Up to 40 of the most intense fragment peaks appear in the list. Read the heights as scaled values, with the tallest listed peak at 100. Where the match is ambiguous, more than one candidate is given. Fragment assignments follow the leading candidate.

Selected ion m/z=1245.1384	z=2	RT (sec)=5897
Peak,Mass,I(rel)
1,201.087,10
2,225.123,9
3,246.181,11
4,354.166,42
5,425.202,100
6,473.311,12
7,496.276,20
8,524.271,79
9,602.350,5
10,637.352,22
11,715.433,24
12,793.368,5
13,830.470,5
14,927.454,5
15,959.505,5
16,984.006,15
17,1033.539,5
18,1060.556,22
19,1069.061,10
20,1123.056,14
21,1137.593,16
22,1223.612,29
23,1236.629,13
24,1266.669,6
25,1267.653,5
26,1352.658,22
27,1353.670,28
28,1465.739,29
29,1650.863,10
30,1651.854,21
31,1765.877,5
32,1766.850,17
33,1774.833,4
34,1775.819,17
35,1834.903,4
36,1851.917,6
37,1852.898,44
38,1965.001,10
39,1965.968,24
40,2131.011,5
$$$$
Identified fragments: 425.202 (b4), 524.271 (b5), 1852.898 (y16), 354.166 (b3), 1465.739 (y12), 1223.612 (y10), 1353.670 (y11+i), 1965.968 (y17), 715.433 (y6), 1060.556 (y9), 637.352 (b6), 1352.658 (y11), 496.276 (a5), 1236.629 (p-NH3^2), 473.311 (y4), 246.181 (y2), 1650.863 (y14), 201.087 (internal EA), 225.123 (b2), 1266.669 (b12), 830.470 (y7), 959.505 (y8), 1765.877 (y15), 2131.011 (b19), 602.350 (y5), 1774.833 (b16), 1834.903 (y16-H2O)
Ranking:
* [-17.0265]-QLEAVLSDGKIEYTEDLENLVK, confident, 99%
Modified residues: cyclisation to pyroglutamate on the N-terminus; Formula: C110H177N25O40; Bond coverage: 18 of 21; Protein match: RNB domain-containing protein (SMACR_07544, A0A8S8ZWR5); Measured neutral mass: 2488.262 Da; Residues the ladder does not order: Q1-L2, G9-K10, V21-K22

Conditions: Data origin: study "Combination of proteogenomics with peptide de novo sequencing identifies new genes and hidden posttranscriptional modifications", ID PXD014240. Biological source: Sordaria macrospora. The sample: strain: R19027 (wild type); genotype: wild type; genome: PRJNA391581; material: mycelium; time: 7 days; medium: BMM liquid medium; method: trypsin digestion, pH 8. The digest was prepared with trypsin.